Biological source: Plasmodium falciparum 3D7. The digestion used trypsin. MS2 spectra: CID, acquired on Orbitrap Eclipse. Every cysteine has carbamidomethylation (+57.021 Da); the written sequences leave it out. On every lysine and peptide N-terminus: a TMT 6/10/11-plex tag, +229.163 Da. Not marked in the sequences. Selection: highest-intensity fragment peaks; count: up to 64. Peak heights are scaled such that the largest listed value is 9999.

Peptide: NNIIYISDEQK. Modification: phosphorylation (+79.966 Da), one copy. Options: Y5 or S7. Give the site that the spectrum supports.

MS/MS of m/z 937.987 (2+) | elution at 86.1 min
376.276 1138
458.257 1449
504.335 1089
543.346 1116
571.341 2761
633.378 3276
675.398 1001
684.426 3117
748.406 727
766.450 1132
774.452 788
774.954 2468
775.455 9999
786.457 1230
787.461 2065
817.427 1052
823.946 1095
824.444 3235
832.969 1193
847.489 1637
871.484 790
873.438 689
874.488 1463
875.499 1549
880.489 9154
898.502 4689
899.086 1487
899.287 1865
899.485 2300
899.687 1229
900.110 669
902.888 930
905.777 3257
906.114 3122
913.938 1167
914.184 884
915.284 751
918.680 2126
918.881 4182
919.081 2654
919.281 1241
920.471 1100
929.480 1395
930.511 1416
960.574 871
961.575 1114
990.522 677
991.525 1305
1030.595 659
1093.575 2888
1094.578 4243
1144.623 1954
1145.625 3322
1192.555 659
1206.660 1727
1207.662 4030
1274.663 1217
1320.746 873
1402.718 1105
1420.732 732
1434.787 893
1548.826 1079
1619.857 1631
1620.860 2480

Modified at S7: NNIIYIS[Phospho]DEQK. Agreement with b(5) at 847.489 and b(6) at 960.574 is found for S7 but not for Y5.

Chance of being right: 99%
Matched peaks: {"376.28": "y(1)", "504.34": "y(2)", "633.38": "y(3)", "748.41": "y(4)", "458.26": "b(2)", "571.34": "b(3)", "684.43": "b(4)", "847.49": "b(5)", "960.57": "b(6)", "817.43": "y(5)-H3PO4", "930.51": "y(6)-H3PO4", "1093.58": "y(7)-H3PO4", "1206.66": "y(8)-H3PO4", "1144.62": "b(8)-H3PO4", "543.35": "a(3)", "929.48": "precursor-NH3^2"}